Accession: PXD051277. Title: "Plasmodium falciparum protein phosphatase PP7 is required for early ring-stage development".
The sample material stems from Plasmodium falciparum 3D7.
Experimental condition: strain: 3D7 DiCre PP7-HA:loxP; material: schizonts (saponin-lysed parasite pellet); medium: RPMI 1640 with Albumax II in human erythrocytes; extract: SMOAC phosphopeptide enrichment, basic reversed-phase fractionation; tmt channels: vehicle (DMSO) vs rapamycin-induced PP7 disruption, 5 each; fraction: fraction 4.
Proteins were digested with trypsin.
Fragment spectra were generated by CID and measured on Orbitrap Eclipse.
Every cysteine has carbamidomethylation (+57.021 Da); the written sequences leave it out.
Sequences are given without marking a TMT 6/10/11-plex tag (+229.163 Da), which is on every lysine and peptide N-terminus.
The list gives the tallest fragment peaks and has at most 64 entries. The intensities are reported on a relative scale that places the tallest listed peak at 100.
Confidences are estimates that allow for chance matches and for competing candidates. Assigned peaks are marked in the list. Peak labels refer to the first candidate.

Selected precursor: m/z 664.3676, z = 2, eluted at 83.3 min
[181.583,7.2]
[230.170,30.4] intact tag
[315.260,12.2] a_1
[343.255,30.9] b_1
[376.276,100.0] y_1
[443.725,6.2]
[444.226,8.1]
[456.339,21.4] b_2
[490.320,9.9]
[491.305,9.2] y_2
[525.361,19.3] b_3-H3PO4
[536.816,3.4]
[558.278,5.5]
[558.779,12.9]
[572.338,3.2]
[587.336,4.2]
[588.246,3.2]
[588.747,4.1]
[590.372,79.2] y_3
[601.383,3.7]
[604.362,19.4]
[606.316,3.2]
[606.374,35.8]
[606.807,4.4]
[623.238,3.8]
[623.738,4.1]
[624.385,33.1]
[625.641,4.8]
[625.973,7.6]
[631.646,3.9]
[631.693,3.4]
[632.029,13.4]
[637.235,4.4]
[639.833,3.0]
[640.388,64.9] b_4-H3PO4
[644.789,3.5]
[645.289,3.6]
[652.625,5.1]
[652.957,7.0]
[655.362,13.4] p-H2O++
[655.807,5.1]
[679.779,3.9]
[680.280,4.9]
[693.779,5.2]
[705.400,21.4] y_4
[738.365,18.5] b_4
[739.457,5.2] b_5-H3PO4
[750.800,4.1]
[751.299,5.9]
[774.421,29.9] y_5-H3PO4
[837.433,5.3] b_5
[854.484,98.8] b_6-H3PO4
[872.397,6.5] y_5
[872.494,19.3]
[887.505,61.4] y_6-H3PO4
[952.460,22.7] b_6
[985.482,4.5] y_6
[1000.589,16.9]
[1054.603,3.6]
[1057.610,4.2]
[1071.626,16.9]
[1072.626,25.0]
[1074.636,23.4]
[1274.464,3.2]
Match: ILS[+79.9663]DVDK
How sure: uncertain, 50%
Also possible: IIS[+79.9663]DVDK (uncertain, 50%)
These differ only by I and L, which have the same mass.